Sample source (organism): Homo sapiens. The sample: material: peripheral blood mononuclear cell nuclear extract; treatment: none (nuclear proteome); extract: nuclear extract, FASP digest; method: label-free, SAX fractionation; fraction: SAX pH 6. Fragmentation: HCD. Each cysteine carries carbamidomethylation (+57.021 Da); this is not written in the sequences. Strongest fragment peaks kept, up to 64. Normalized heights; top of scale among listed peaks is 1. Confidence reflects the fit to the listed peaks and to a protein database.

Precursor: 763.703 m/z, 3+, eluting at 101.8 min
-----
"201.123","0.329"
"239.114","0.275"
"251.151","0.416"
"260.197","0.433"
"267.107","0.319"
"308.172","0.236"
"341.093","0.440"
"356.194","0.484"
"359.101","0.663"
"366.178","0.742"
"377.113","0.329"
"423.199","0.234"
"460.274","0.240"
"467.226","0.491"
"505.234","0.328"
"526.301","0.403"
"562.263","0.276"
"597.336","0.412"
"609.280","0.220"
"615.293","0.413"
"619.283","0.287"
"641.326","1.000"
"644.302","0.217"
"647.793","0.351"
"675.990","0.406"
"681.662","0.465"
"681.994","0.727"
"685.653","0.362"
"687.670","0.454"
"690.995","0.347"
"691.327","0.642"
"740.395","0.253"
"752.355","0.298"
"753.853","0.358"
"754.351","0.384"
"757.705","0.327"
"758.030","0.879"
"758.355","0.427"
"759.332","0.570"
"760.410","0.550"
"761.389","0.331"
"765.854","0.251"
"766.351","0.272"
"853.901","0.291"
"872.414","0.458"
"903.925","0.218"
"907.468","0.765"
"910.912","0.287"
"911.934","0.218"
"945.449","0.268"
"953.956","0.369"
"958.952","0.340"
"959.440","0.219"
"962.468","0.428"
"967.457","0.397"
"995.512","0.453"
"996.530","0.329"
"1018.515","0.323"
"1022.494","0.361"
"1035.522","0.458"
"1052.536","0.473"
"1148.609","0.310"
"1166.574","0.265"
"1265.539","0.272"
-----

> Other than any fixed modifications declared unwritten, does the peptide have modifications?
Affirmative: deamidation on N16.

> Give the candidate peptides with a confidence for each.
1. VEHTYELHNNGPGTVN[+0.9840]GLHLS | 0.99

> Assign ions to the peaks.
201.123 [a2+]; 239.114 [int(HT)]; 251.151 [int(LH)]; 267.107 [int(EH)]; 308.172 [int(GLH)]; 356.194 [y3+]; 366.178 [b3+]; 423.199 [int(N[+0.9840]GLH)]; 467.226 [b4+]; 505.234 [b8++]; 526.301 [y5+]; 562.263 [b9++]; 619.283 [b10++]; 641.326 [y6+]; 647.793 [b11++]; 687.670 [y19+++]; 740.395 [y7+]; 757.705 [parent-H2O+++]; 758.030 [parent-NH3+++]; 759.332 [b6+]; 766.351 [b14-H2O++]; 872.414 [b7+]; 910.912 [b17++]; 911.934 [y17++]; 953.956 [y18-NH3++]; 958.952 [b18-NH3++]; 962.468 [y18++]; 967.457 [b18++]; 995.512 [y10+]; 1022.494 [y19-NH3++]; 1035.522 [y11-NH3+]; 1052.536 [y11+]; 1166.574 [y12+]